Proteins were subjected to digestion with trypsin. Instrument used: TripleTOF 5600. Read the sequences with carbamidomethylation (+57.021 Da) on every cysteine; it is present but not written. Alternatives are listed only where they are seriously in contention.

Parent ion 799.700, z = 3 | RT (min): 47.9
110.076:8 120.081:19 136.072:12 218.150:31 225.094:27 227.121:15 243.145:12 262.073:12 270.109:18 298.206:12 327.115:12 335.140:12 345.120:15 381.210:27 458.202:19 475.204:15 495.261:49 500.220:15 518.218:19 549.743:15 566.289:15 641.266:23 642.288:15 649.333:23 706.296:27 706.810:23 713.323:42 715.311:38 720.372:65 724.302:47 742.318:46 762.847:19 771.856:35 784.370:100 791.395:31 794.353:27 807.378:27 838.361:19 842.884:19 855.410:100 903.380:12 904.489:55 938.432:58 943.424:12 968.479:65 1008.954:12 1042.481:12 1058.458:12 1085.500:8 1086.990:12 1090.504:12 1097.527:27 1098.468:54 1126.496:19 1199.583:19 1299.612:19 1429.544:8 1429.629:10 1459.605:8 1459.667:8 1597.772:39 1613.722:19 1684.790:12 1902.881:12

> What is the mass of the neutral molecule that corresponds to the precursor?
Evaluating 3 × (m/z − 1.00728) gives 2396.078 Da.

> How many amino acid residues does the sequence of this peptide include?
Number of residues: 22.

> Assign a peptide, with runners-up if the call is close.
1) SHPGDFTPVCTTELAAM[+15.9949]ANYAK | near certain

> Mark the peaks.
120.081	imm(F)
218.150	y2
270.109	int(PGD)
381.210	y3
495.261	y4
549.743	b10(2+)
566.289	y5
641.266	b6
649.333	y6-64
706.296	b13-18(2+)
713.323	y6
715.311	b13(2+)
720.372	y7-64
724.302	b7-18
742.318	b7
762.847	b14-18(2+)
771.856	b14(2+)
784.370	y7
807.378	b15(2+)
838.361	y8-17
842.884	b16(2+)
855.410	y8
904.489	y9-64
938.432	b9
968.479	y9
1008.954	b19(2+)
1086.990	y20(2+)
1097.527	y10
1098.468	b10
1299.612	y12
1429.629	b13
1459.667	y13
1613.722	b15
1684.790	b16

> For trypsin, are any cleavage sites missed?
Count: 0.